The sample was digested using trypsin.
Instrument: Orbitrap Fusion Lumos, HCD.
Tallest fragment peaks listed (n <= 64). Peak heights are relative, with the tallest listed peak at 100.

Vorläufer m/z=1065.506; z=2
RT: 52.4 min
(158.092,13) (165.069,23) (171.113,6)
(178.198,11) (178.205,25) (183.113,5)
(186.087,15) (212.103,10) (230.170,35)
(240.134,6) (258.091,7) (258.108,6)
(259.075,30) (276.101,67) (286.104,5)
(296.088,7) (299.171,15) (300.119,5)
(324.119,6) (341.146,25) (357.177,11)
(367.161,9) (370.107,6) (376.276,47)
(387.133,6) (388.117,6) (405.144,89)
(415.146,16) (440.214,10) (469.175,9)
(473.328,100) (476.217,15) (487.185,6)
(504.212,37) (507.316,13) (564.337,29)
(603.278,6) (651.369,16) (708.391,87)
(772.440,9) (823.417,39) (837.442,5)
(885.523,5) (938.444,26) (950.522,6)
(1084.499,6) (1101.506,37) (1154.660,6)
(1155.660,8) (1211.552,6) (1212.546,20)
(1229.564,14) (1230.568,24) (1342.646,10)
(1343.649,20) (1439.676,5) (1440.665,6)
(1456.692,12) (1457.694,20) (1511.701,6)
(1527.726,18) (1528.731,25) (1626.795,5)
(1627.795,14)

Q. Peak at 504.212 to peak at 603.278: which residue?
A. Peak-to-peak difference 99.066; matches valine (V), residue mass 99.068.

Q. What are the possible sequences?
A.
- M(+15.99)QEVVANLQYDDGSGMK(+229.16) - 0.99

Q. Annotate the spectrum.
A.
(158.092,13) [internal AN-CO] (165.069,23) [?] (171.113,6) [internal VA]
(178.198,11) [?] (178.205,25) [?] (183.113,5) [?]
(186.087,15) [internal AN] (212.103,10) [b2-CH4SO] (230.170,35) [intact tag]
(240.134,6) [?] (258.091,7) [b2-H2O] (258.108,6) [internal QE]
(259.075,30) [b2-NH3] (276.101,67) [b2] (286.104,5) [?]
(296.088,7) [?] (299.171,15) [internal ANL] (300.119,5) [?]
(324.119,6) [?] (341.146,25) [b3-CH4SO] (357.177,11) [internal QEV]
(367.161,9) [?] (370.107,6) [?] (376.276,47) [y1]
(387.133,6) [b3-H2O] (388.117,6) [b3-NH3] (405.144,89) [b3]
(415.146,16) [?] (440.214,10) [b4-CH4SO] (469.175,9) [?]
(473.328,100) [?] (476.217,15) [a4] (487.185,6) [b4-NH3]
(504.212,37) [b4] (507.316,13) [y2] (564.337,29) [y3]
(603.278,6) [b5] (651.369,16) [y4] (708.391,87) [y5]
(772.440,9) [?] (823.417,39) [y6] (837.442,5) [b8-CH4SO]
(885.523,5) [?] (938.444,26) [y7] (950.522,6) [?]
(1084.499,6) [?] (1101.506,37) [y8] (1154.660,6) [?]
(1155.660,8) [?] (1211.552,6) [y9-H2O] (1212.546,20) [y9-NH3]
(1229.564,14) [y9] (1230.568,24) [?] (1342.646,10) [y10]
(1343.649,20) [?] (1439.676,5) [y11-NH3] (1440.665,6) [?]
(1456.692,12) [y11] (1457.694,20) [y11 iso1] (1511.701,6) [?]
(1527.726,18) [y12] (1528.731,25) [y12 iso1] (1626.795,5) [y13]
(1627.795,14) [?]

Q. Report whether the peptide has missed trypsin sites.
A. No, none.